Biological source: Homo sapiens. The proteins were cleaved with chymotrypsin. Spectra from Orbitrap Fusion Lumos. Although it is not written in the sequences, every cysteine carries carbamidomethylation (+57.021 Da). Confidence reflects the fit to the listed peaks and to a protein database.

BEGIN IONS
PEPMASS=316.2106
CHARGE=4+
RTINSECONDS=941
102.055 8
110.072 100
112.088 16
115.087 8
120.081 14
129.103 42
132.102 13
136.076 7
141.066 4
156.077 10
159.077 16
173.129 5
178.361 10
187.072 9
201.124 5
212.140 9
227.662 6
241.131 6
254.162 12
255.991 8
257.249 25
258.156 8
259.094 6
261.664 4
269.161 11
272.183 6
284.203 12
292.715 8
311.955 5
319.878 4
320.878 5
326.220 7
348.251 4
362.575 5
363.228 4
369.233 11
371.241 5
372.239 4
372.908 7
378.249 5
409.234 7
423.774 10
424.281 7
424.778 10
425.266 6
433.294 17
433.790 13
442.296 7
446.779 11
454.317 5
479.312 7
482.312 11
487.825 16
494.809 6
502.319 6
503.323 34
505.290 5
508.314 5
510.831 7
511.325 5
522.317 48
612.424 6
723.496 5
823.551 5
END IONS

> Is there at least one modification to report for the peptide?
Negative.

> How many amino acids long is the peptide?
Residues: 10.

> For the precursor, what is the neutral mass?
M = (m/z − 1.00728) × 4 = 1260.813 Da.

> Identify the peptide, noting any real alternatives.
1. KKTRIIPRHL (very high, 99%)

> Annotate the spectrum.
110.07: H immonium, 112.09: R-NH3 immonium, 129.10: b2 2+, 132.10: y1, 261.66: y4 2+, 269.16: y2, 311.96: precursor-NH3 4+, 371.24: internal-TRI, 425.27: y3, 494.81: y8-NH3 2+, 503.32: y8 2+, 505.29: y4-NH3, 522.32: y4, 723.50: b6-NH3

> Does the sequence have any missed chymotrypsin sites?
Missed sites: 0.

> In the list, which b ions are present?
b2.